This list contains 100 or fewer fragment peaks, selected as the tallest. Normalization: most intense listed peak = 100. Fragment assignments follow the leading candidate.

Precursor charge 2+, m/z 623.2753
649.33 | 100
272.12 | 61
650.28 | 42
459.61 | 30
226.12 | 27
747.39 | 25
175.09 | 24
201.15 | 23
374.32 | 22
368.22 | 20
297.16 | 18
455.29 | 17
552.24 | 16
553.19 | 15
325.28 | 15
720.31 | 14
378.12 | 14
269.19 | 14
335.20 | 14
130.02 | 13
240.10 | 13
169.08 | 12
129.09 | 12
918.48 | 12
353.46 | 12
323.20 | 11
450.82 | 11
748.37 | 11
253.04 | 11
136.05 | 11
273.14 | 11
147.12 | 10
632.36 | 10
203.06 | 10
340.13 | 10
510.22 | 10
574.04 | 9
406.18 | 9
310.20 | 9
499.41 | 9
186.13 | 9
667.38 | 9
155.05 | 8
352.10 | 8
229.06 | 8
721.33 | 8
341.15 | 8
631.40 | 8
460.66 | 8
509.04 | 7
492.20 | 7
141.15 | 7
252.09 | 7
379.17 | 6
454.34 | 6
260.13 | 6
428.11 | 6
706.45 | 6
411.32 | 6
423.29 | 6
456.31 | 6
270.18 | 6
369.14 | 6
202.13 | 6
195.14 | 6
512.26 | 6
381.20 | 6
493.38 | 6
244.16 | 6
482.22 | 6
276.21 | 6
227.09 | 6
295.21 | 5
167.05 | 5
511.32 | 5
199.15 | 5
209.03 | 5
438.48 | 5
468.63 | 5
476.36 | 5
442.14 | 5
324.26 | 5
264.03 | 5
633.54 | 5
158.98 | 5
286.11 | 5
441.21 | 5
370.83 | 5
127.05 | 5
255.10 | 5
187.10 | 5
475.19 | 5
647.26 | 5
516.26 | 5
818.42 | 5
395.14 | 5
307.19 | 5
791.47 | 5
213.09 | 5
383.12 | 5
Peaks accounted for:
mz,ion
272.12,y2 +PR
553.19,y5 +GGS(+79.97)
650.28,y6 +P
747.39,y7 +P
374.32,y7(2+)
818.42,y8 +A
203.06,b2 +MA
260.13,b3 +G
428.11,b5 +PA
255.10,y2-NH3
341.15,y3-H3PO4
455.29,y5-H3PO4
552.24,y6-H3PO4
649.33,y7-H3PO4
720.31,y8-H3PO4
791.47,y9-H3PO4
175.09,y1 or a2
456.31,y5-H3PO4 13C
721.33,y8-H3PO4 13C
748.37,y7 13C
Plausible peptides:
#1 MAGPAAPPGGS(+79.97)PR (near certain)
Mass error: -1.0 ppm
Matched intensity: 37%
Cleavages seen: 7 of 12
Measured neutral mass: 1244.536 Da
Order not shown by the fragments: M1-A2, P4-A5, G9-S11, P12-R13

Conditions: The biological material was derived from Mus musculus. MS/MS acquired on Orbitrap Fusion Lumos. Fragment tolerance: 0.5 m/z.